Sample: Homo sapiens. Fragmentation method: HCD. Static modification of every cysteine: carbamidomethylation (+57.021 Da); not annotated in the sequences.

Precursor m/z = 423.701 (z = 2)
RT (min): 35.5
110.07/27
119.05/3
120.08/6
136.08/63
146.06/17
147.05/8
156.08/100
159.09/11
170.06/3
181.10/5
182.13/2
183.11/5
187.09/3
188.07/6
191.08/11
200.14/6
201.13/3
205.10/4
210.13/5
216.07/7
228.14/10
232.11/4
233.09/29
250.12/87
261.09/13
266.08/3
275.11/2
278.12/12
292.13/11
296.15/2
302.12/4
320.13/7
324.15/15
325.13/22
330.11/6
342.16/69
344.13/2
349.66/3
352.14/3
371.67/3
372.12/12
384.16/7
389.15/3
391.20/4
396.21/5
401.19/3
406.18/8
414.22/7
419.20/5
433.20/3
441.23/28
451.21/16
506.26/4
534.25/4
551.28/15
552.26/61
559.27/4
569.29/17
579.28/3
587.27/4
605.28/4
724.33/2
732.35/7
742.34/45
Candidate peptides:
#1 NYQVWH, very high
Mods: none
Formula: C40H51N11O10
Calculated monoisotopic mass: 845.3820 Da
Explained intensity: 66%
Bonds covered: 5 of 5
From protein: Protein farnesyltransferase/geranylgeranyltransferase type-1 subunit alpha (FNTA, P49354)
Taxon: Homo sapiens
Measured neutral mass: 845.387 Da
Residues the ladder does not order: none
Identified fragments:
m/z 156.08: y1+
m/z 342.16: y2+
m/z 441.23: y3+
m/z 569.29: y4+
m/z 732.35: y5+
m/z 278.12: b2+
m/z 406.18: b3+
m/z 324.15: y2-H2O+
m/z 551.28: y4-H2O+
m/z 552.26: y4-NH3+
m/z 261.09: b2-NH3+
m/z 389.15: b3-NH3+
m/z 250.12: a2+
m/z 200.14: int. QV-CO
m/z 228.14: int. QV
m/z 292.13: int. YQ
m/z 391.20: int. YQV
m/z 414.22: int. QVW
m/z 110.07: Imm-H
m/z 136.08: Imm-Y
m/z 159.09: Imm-W